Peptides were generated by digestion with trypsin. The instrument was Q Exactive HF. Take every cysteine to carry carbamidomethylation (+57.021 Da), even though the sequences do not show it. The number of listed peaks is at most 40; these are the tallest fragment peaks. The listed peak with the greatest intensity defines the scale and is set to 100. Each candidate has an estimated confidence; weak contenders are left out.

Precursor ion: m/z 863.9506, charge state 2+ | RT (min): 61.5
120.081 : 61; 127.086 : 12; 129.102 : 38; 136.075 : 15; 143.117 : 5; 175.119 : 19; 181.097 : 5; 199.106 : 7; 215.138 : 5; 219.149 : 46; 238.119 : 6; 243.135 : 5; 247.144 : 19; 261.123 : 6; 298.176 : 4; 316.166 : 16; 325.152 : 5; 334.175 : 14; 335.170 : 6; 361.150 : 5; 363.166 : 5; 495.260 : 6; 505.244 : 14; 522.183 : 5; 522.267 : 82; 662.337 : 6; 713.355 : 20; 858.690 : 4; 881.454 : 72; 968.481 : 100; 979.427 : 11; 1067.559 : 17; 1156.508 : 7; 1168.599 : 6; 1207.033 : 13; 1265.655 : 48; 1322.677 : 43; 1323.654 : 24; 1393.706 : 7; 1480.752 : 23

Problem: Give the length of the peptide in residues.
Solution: 16 amino acid residues.

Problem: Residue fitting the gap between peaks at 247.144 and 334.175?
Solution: Peak-to-peak difference 87.031; matches serine (S), residue mass 87.032.

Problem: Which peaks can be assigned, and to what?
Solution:
  175.119 y1 +R
  522.267 y4 +PYS
  881.454 y7 +PYV
  968.481 y8 +S
  1067.559 y9 +V
  1168.599 y10 +T
  1265.655 y11 +P
  1322.677 y12 +G
  1393.706 y13 +A
  1480.752 y14 +S
  247.144 b2 +FV
  334.175 b3 +S
  505.244 y4-NH3
  316.166 b3-H2O
  219.149 a2
  181.097 internal PT-H2O
  199.106 internal PT
  261.123 internal PY
  298.176 internal PTV
  120.081 immonium F
  136.075 immonium Y

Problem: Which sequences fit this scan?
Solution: FVSAGPTVSPYVPYSR - good